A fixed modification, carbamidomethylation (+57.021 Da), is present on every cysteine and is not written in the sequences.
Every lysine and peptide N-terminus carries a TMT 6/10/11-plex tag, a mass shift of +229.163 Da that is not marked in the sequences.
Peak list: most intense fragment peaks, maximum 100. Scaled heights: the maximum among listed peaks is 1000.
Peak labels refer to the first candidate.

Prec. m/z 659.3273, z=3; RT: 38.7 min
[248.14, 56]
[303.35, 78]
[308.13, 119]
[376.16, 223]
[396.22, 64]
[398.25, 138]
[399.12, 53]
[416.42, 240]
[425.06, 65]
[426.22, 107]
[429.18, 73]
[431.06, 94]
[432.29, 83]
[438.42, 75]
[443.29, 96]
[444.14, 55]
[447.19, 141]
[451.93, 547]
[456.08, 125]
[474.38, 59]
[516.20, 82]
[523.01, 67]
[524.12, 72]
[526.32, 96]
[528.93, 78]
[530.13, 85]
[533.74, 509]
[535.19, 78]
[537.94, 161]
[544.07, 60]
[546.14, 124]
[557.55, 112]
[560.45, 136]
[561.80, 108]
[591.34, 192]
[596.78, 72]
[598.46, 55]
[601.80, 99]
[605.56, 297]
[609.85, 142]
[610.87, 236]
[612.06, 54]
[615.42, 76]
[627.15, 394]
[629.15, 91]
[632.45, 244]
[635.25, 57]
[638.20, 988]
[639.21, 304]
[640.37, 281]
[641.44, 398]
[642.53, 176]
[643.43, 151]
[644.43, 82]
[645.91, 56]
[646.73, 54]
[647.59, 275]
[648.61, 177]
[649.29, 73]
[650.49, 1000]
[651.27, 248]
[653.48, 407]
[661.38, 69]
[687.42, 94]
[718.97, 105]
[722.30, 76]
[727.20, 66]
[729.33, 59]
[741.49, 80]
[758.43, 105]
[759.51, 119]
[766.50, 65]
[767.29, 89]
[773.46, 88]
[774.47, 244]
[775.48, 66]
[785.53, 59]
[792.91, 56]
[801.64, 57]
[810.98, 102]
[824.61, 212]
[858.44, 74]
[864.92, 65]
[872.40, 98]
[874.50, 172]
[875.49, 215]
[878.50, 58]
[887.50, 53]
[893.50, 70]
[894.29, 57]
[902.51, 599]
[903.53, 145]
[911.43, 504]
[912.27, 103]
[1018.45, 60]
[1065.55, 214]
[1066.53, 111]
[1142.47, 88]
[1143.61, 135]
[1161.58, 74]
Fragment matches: 376.16 = y1 | 451.93 = b7(2+) | 533.74 = b8(2+) | 537.94 = y7(2+) | 561.80 = b9(2+) | 601.80 = y9(2+) | 605.56 = b10(2+) | 638.20 = y3 | 639.21 = y3 13C | 653.48 = p-18(3+) | 767.29 = y4 | 774.47 = b5 | 775.48 = b5 13C | 893.50 = y6-18 | 902.51 = b7 | 903.53 = b7 13C | 911.43 = y6 | 912.27 = y6 13C | 1065.55 = b8 | 1066.53 = b8 13C
Best candidate: ESTVQGAYGSEDM[+15.9949]K, probability 0.99
Intensity explained: 37%; Cleavages seen: 7 of 13; Precursor neutral mass: 1974.960 Da

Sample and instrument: The sample was sourced from Homo sapiens. The sample: fraction: 5. The proteins had been digested by trypsin. Instrument: Orbitrap Fusion Lumos, CID. Fragment masses are of low resolution, good to about 0.5 m/z.